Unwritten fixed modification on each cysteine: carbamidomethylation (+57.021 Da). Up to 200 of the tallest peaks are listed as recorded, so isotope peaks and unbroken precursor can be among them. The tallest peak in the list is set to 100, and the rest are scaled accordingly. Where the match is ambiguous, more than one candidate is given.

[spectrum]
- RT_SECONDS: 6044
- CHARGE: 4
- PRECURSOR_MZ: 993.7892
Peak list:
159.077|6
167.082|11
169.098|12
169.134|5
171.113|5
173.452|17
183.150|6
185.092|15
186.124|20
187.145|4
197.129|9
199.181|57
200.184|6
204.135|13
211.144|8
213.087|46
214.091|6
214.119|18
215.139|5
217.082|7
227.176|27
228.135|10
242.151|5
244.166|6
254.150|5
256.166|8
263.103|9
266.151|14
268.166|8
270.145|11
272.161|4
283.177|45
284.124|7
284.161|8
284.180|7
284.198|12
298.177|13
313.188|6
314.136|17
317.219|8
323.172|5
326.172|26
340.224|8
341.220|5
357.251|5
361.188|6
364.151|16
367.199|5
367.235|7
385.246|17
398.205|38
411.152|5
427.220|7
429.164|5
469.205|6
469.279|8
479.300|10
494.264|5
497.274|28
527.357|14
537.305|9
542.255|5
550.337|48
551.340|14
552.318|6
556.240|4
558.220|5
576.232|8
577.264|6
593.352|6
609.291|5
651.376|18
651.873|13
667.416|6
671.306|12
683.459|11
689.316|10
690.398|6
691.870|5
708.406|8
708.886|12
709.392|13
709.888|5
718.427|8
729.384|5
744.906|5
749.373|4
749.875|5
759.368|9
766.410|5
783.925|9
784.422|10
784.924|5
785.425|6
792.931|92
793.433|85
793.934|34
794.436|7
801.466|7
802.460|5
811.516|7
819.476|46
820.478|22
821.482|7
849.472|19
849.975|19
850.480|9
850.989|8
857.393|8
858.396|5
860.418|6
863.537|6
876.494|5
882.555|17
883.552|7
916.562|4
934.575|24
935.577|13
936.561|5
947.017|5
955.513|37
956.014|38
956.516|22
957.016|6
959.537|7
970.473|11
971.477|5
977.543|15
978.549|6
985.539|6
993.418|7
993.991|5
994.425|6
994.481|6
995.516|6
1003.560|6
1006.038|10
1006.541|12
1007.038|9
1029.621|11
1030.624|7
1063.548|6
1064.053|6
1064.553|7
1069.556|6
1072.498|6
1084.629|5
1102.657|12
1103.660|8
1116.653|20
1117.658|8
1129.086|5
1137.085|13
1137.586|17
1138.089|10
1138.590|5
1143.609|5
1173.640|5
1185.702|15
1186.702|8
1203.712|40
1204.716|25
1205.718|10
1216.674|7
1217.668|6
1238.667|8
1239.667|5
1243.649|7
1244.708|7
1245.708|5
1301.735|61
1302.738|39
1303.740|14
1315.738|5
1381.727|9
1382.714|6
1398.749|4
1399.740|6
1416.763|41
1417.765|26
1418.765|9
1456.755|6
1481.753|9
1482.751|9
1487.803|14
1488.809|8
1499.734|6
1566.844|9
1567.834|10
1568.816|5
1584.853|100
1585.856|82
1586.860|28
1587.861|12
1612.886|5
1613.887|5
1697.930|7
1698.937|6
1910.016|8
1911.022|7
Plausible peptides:
1) LIGTPGKPVAPATPSVNVFDTPDIPAN(deam)GQSFAQRPIIGK (0.99)
PTMs: deamidation on N27
Formula: C180H287N47O54
Theoretical neutral mass: 3971.1157 Da
Intensity explained: 79%
Bonds covered: 27 of 38
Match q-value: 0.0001
Protein's organism: Fusobacterium nucleatum
Measured neutral mass: 3971.128 Da
Peak annotations: 159.077 is internal GT, 167.082 is internal PS-H2O, 169.098 is internal AP, 169.134 is internal PV-CO, 171.113 is internal IG, 183.150 is internal IP-CO, 185.092 is internal PS, 186.124 is y2-H2O+, 197.129 is internal PV, 199.181 is a2+, 200.184 is a2+ isotope, 204.135 is y2+, 211.144 is internal IP, 213.087 is internal PD, 214.091 is internal PD isotope, 214.119 is internal VN, 217.082 is internal DT, 227.176 is b2+, 254.150 is internal IGT-H2O, 263.103 is internal FD, 266.151 is internal PSV-H2O, 268.166 is internal PVA, 270.145 is internal PAT, 272.161 is internal IGT, 283.177 is internal PGK, 284.124 is internal PAN(deam), 284.161 is internal PSV, 284.180 is internal PGK isotope, 284.198 is b3+, 313.188 is internal VNV, 314.136 is internal DTP, 317.219 is y3+, 326.172 is internal PDI, 357.251 is a4+, 361.188 is internal NVF, 364.151 is internal FDT, 367.199 is internal PATP, 367.235 is b4-H2O+, 385.246 is b4+, 398.205 is internal PSVN, 427.220 is internal TPDI, 429.164 is internal DTPD, 469.205 is internal PAN(deam)GQ, 479.300 is internal PGKPV, 494.264 is internal PDIPA, 497.274 is internal PSVNV, 527.357 is y5+, 537.305 is internal PVAPAT, 550.337 is internal PGKPVA, 551.340 is internal PGKPVA isotope, 556.240 is internal PAN(deam)GQS, 593.352 is b13-H2O++, 609.291 is internal PDIPAN(deam), 651.376 is y12++, 651.873 is y12++ isotope, 667.416 is b7+, 683.459 is y6+, 708.886 is y13++, 709.392 is y13++ isotope, 709.888 is y13++ 2nd isotope, 783.925 is y15-H2O++, 784.422 is y15-NH3++, 784.924 is y15-NH3++ isotope, 785.425 is y15-NH3++ 2nd isotope, 792.931 is y15++, 793.433 is y15++ isotope, 793.934 is y15++ 2nd isotope, 794.436 is y15++ 3rd isotope, 811.516 is y7+, 849.472 is y16++, 849.975 is y16++ isotope, 850.480 is y16++ 2nd isotope, 850.989 is y16++ 3rd isotope, 863.537 is b9+, 882.555 is y8+, 883.552 is y8+ isotope, 916.562 is b10-H2O+, 934.575 is b10+, 935.577 is b10+ isotope, 955.513 is y18++, 956.014 is y18++ isotope, 956.516 is y18++ 2nd isotope, 957.016 is y18++ 3rd isotope, 1006.038 is y19++, 1006.541 is y19++ isotope, 1007.038 is y19++ 2nd isotope, 1029.621 is y9+, 1030.624 is y9+ isotope, 1063.548 is y20++, 1064.053 is y20++ isotope, 1064.553 is y20++ 2nd isotope, 1102.657 is b12+, 1103.660 is b12+ isotope, 1116.653 is y10+, 1117.658 is y10+ isotope, 1137.085 is y21++, 1137.586 is y21++ isotope, 1138.089 is y21++ 2nd isotope, 1138.590 is y21++ 3rd isotope, 1185.702 is b13-H2O+, 1186.702 is b13-H2O+ isotope, 1203.712 is b13+, 1204.716 is b13+ isotope, 1205.718 is b13+ 2nd isotope, 1243.649 is y23++, 1244.708 is y11+, 1245.708 is y11+ isotope, 1301.735 is y12+, 1302.738 is y12+ isotope, 1303.740 is y12+ 2nd isotope, 1398.749 is y13-H2O+, 1399.740 is y13-NH3+, 1416.763 is y13+, 1417.765 is y13+ isotope, 1418.765 is y13+ 2nd isotope, 1487.803 is y14+, 1488.809 is y14+ isotope, 1566.844 is y15-H2O+, 1567.834 is y15-NH3+, 1584.853 is y15+, 1585.856 is y15+ isotope, 1586.860 is y15+ 2nd isotope, 1587.861 is y15+ 3rd isotope, 1697.930 is y16+, 1698.937 is y16+ isotope, 1910.016 is y18+, 1911.022 is y18+ isotope

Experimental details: Origin (species): Fusobacterium nucleatum subsp. nucleatum ATCC 23726. The sample: strain: ATCC 23726; material: cells; genome: NZ_CP028109.1. The peptides come from proteins digested with trypsin. Spectra were acquired by HCD fragmentation; the instrument was Orbitrap Fusion.